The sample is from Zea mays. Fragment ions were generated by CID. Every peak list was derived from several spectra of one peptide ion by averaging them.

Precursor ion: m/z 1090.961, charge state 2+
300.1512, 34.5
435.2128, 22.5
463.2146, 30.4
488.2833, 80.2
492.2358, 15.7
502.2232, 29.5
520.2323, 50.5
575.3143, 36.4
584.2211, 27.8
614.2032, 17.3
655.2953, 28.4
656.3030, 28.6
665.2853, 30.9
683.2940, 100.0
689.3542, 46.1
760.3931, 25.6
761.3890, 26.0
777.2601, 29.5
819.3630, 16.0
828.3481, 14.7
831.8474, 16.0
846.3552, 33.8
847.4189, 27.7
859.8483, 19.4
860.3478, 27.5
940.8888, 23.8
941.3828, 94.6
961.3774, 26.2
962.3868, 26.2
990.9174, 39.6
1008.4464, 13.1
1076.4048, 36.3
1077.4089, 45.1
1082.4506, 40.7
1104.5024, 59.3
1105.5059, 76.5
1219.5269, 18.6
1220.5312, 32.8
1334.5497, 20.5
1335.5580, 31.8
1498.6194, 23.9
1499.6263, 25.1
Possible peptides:
* EAVYGYYDDPC(+57.02)SAN(+0.98)SPLMK	almost certain, 99%
Modifications: carbamidomethylation on C11 and deamidation on N14
Molecular formula: C95H137N21O34S2
Explained intensity: 74%
Bond coverage: 12 of 18
Stretches of unproven order: E1-A2, C11-S12, A13-N14, P16-K19
Matched peaks:
- b_6, 683.29
- y_16^2, 941.38
- y_4, 488.28
- y_10, 1105.51
- b_5, 520.23
- b_9+i, 1077.41
- precursor-NH3^2, 1082.45
- y_17^2, 990.92
- y_5, 575.31
- b_9, 1076.40
- b_3, 300.15
- b_7, 846.36
- y_11, 1220.53
- y_12, 1335.56
- b_6-H2O, 665.29
- b_4, 463.21
- b_5-H2O, 502.22
- a_6, 655.30
- y_15^2+i, 860.35
- b_8+i, 962.39
- b_8, 961.38
- y_7, 761.39
- y_13+i, 1499.63
- y_13, 1498.62
- y_15^2, 859.85
- a_5, 492.24
- b_7-H2O, 828.35
- y_9, 1008.45